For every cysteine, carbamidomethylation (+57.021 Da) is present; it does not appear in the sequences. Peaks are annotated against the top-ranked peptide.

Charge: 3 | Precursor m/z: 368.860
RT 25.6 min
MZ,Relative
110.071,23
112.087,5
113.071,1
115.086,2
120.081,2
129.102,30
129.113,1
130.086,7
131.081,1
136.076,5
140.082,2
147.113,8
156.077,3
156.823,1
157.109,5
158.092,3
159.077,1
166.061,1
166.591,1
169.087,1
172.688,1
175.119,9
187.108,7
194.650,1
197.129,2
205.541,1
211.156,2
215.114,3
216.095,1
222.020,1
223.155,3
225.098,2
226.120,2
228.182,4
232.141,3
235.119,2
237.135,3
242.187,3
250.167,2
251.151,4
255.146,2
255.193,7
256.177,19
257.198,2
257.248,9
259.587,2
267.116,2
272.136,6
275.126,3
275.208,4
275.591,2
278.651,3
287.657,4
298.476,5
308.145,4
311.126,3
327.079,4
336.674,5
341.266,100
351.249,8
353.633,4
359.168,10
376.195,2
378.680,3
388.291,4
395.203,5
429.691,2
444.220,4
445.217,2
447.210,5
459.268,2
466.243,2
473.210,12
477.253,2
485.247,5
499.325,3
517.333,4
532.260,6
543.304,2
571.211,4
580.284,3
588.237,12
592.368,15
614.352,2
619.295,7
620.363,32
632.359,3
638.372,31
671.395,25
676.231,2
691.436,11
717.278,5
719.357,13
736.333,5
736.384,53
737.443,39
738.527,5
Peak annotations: 147.11 = y1 +K | 275.21 = y2 +K | 388.29 = y3 +L | 194.65 = y3++ | 517.33 = y4 +E | 632.36 = y5 +D | 272.14 = b2 +RD | 359.17 = b3 +S | 473.21 = b4 +N | 588.24 = b5 +D | 717.28 = b6 +E | 129.10 = y1-H2O | 130.09 = y1-NH3 | 257.20 = y2-H2O | 499.33 = y4-H2O | 250.17 = y4-H2O++ | 614.35 = y5-H2O | 571.21 = b5-NH3 | 129.11 = a1 | 445.22 = a4 | 112.09 = imm. R-NH3
Match: RDSNDELKK (confidence 90%)
Modified residues: none
Molecular formula: C44H77N15O18
Share of listed intensity explained: 18%
Measured neutral mass: 1103.558 Da
Order not fixed by the main ion series: R1-D2

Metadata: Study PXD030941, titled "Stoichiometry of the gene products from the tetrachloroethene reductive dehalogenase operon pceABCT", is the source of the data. Enzyme used for proteolysis: trypsin. The instrument in this experiment was Orbitrap Exploris 480.